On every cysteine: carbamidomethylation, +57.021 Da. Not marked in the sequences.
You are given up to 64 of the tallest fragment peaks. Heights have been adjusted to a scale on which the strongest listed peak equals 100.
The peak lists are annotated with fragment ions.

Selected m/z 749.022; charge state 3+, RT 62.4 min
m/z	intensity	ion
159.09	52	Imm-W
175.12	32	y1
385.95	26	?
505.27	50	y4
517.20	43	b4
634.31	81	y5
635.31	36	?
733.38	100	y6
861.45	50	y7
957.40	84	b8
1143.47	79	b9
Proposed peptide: DTYHPLDDWIQQVETTQR (0.90)
Chemical formula: C98H145N27O34
Bonds covered: 8 of 17
From protein: Dystonin (DST, Q03001)
Species: Homo sapiens
Observed mass: 2244.044 Da
Order not shown by the fragments: D1-H4, P5-D8, I10-Q11, T15-Q17

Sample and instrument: The specimen is from Homo sapiens. The sample: material: skin, forearm (sun-exposed). The peptides result from digestion with trypsin. What were the spectra measured on? LTQ Orbitrap Velos.